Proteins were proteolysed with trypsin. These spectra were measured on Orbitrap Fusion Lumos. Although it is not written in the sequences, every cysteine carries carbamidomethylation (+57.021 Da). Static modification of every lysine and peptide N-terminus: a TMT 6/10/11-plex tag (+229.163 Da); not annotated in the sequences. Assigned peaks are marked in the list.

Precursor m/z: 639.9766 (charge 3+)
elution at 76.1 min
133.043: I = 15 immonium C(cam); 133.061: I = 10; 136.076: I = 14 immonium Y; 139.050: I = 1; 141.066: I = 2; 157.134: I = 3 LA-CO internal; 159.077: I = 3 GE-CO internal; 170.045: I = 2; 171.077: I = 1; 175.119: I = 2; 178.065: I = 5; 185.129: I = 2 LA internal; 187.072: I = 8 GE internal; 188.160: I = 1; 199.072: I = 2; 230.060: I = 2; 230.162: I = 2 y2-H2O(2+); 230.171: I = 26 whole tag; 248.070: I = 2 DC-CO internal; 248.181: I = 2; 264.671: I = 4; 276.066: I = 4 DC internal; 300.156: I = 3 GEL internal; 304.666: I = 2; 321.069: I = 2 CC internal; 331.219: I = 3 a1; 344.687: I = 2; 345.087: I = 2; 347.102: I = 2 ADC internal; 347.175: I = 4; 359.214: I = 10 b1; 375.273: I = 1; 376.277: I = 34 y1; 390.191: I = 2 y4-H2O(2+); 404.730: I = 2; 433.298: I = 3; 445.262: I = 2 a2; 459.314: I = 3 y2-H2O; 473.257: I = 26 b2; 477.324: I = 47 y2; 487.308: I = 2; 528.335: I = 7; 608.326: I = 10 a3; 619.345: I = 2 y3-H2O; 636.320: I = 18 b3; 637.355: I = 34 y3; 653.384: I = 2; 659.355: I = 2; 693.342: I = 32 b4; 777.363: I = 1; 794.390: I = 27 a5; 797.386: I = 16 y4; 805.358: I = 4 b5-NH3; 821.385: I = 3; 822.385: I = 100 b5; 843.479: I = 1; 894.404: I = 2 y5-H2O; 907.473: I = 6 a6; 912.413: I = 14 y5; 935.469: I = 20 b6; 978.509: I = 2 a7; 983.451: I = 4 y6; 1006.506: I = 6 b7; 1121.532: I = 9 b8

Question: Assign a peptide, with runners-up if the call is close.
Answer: ENYGELADCCTK 99%